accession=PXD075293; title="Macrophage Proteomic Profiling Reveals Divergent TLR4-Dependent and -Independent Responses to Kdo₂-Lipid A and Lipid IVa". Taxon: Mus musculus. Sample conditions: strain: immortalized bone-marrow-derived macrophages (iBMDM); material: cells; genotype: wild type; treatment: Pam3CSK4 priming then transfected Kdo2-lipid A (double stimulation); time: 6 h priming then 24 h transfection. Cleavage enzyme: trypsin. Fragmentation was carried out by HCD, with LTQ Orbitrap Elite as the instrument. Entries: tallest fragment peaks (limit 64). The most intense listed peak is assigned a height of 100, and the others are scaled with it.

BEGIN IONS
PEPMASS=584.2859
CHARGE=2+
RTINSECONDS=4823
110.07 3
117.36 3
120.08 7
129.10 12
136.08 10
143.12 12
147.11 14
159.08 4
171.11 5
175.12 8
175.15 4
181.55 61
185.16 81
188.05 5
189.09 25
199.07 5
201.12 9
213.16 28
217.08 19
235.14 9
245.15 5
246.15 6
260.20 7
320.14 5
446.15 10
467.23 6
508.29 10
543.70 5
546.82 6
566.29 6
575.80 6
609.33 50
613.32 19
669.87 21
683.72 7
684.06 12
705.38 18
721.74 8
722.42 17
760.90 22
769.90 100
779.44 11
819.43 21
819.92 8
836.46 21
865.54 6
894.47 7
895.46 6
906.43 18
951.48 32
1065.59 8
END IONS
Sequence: DTDGGITSFVR (confidence 0.99)
PTMs: none
Elemental formula: C49H78N14O19
Matched intensity: 32%
Organism: Mus musculus
Residues the ladder does not order: D1-T2, S8-V10
What each peak is: y1 = 175.12 | y4 = 508.29 | y5 = 609.33 | y6 = 722.42 | y7 = 779.44 | y8 = 836.46 | y9 = 951.48 | b2 = 217.08 | b5 = 446.15 | y6-NH3 = 705.38 | y8-NH3 = 819.43 | y9-H2O^2+ = 467.23 | b2-H2O = 199.07 | a2 = 189.09 | Imm-F = 120.08